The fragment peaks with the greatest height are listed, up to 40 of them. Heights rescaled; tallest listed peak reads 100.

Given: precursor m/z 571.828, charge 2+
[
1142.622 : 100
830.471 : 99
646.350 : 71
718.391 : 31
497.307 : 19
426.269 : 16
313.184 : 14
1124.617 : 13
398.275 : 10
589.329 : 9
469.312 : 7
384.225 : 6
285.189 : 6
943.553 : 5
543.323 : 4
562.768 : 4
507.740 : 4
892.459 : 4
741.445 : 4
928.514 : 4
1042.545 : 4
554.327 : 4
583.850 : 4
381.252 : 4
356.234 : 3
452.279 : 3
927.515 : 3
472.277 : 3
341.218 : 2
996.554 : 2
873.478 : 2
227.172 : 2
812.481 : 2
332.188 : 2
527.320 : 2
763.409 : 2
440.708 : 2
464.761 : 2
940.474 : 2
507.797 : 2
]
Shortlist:
1. AGAIIAGGK(lac)GGAK, probability 85%
2. AGAIIAGGKGGAK(lac), probability 5%
Molecular formula: C49H87N15O16; Explained intensity: 56%; Backbone bonds with an ion: 8 of 12; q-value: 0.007; Protein's organism: Mus musculus; Precursor neutral mass: 1141.641 Da; Order not shown by the fragments: A1-G2, G8-K9, G10-A12
Interpreted peaks (top candidate):
mz,ion
830.471,y9
646.350,y7
497.307,b6
426.269,b5
313.184,b4
398.275,a5
589.329,y6
469.312,a6
285.189,a4
943.553,y10
554.327,b7
472.277,y10++
996.554,b12
332.188,y4
507.797,y11++

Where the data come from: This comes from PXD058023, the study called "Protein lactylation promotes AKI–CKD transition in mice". Source organism: Mus musculus. Sample details: material: kidney. Digestion of the proteins employed trypsin. The mass spectrometer used for acquisition was timsTOF Pro. Fragments with a clear isotope pattern were recalculated as singly charged ions.